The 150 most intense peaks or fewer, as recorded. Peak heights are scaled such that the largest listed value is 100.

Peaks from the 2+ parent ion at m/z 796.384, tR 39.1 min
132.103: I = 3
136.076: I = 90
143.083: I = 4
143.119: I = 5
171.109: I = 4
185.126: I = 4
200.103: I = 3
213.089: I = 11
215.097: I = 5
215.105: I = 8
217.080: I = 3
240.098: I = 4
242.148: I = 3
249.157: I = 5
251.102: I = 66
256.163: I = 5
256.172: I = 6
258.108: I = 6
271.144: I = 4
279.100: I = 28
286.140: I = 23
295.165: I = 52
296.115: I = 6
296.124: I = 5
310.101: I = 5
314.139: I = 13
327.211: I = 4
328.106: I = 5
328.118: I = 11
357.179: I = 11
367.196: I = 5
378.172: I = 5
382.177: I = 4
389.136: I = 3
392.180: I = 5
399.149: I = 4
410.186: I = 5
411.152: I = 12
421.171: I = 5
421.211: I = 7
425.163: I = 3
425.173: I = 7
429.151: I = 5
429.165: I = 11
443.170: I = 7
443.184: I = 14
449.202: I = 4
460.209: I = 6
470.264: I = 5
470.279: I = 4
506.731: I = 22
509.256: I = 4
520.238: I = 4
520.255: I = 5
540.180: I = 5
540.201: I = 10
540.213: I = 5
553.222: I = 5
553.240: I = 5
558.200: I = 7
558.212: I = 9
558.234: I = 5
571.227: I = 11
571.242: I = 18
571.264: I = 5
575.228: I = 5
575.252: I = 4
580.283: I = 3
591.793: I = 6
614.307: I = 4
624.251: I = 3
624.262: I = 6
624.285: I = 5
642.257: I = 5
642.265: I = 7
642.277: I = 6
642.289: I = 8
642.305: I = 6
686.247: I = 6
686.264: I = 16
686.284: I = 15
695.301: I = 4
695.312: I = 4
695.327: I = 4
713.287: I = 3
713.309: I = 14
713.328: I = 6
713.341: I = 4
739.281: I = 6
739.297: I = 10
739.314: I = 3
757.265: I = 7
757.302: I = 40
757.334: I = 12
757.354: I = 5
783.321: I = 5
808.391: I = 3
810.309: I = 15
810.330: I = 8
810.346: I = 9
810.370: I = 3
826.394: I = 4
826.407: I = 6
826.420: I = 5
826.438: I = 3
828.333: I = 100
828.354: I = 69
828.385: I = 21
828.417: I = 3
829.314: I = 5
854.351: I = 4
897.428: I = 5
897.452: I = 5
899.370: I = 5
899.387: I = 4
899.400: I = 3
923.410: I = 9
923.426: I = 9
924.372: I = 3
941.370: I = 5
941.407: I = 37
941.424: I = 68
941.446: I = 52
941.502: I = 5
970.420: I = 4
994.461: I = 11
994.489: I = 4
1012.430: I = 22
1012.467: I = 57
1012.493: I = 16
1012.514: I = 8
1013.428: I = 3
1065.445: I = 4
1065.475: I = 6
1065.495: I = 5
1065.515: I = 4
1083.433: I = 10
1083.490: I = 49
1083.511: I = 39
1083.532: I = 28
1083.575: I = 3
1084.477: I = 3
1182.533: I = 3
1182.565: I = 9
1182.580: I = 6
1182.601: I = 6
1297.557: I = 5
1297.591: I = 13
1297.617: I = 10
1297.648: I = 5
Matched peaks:
  132.103 y1
  136.076 imm(Y)
  143.083 internal AA
  143.119 internal AV-28
  171.109 internal AV
  185.126 internal AL
  200.103 internal QA
  213.089 b2
  215.105 internal VD
  217.080 internal DT
  240.098 internal EQ-18
  242.148 internal AAV
  251.102 internal DY-28
  256.163 internal AAL
  258.108 internal EQ
  271.144 internal QAA
  279.100 internal DY
  286.140 internal AVD
  295.165 y2
  296.124 internal PDT-18
  310.101 b3-18
  314.139 internal PDT
  328.118 b3
  357.179 internal AAVD
  378.172 internal VDY
  392.180 y3-18
  410.186 y3
  411.152 b4-18
  429.165 b4
  443.184 internal PDTE
  449.202 internal AVDY
  509.256 y4
  540.201 b5-18
  558.200 b5
  571.242 internal PDTEQ
  580.283 y5
  642.277 internal PDTEQA
  686.264 b6
  739.297 b7-18
  757.302 b7
  810.330 b8-18
  828.333 b8
  923.410 b9-18
  924.372 b9-17
  941.424 b9
  994.461 b10-18
  1012.467 b10
  1065.475 b11-18
  1083.490 b11
  1182.565 b12
  1297.591 b13
Rank 1: DPDTEQAALAAVDYI
Reliability: firm, 99%
Modified residues: none
Elemental formula: C69H106N16O27
Theoretical neutral mass: 1590.7413 Da
Share of listed intensity explained: 52%
Bond coverage: 13 of 14
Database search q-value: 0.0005
From protein: Alpha-2-HS-glycoprotein (AHSG, P12763)
Residues: 34-48
Taxon: Bos taurus
Measured neutral mass: 1590.753 Da

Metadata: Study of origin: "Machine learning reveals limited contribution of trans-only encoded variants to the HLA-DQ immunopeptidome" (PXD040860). Source organism: Homo sapiens. Experimental condition: run type: fraction series; strain: IHW09090; material: HLA-homozygous B lymphoblastoid cells; medium: RPMI with 15% fetal bovine serum and sodium pyruvate; extract: HLA-DQ-bound peptides (SPVL3 antibody affinity eluate); fraction: RP-HPLC fraction 25. The workflow contained no protease digestion step. Recorded on TripleTOF 5600.